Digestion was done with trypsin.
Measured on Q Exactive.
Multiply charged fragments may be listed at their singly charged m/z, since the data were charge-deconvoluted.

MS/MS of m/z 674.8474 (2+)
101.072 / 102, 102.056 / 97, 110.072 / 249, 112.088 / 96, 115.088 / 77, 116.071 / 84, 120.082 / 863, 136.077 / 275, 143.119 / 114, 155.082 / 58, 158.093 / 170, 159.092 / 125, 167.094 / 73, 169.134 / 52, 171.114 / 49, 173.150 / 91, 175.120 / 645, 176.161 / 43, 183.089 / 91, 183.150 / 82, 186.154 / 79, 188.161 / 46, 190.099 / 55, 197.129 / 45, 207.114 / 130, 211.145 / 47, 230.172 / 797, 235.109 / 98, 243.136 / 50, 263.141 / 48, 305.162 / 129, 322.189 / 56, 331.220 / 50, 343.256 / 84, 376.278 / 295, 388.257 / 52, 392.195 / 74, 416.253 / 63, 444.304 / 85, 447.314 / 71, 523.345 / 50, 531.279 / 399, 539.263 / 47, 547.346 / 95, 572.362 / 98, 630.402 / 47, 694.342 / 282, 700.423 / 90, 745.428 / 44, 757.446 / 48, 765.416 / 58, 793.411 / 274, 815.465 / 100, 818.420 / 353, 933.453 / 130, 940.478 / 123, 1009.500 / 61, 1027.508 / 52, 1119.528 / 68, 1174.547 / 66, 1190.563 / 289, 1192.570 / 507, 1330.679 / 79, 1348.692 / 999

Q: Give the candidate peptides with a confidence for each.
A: [TMT6plex]-WDYVFSFR, 99%

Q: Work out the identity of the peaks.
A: 112.088 is imm R-NH3, 120.082 is imm F, 136.077 is imm Y, 158.093 is y1-NH3, 159.092 is imm W, 175.120 is y1, 207.114 is internal-FS-CO, 230.172 is whole tag, 235.109 is internal-FS, 263.141 is internal-YV, 305.162 is y2-NH3, 322.189 is y2, 388.257 is a1, 392.195 is y3-NH3, 416.253 is b1, 531.279 is b2, 539.263 is y4-NH3, 694.342 is b3, 765.416 is a4, 793.411 is b4, 818.420 is y6, 933.453 is y7, 940.478 is b5, 1009.500 is b6-H2O, 1027.508 is b6, 1348.692 is precursor

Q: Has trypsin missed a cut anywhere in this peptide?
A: None were missed.

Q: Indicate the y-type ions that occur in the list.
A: y1, y2, y6 and y7.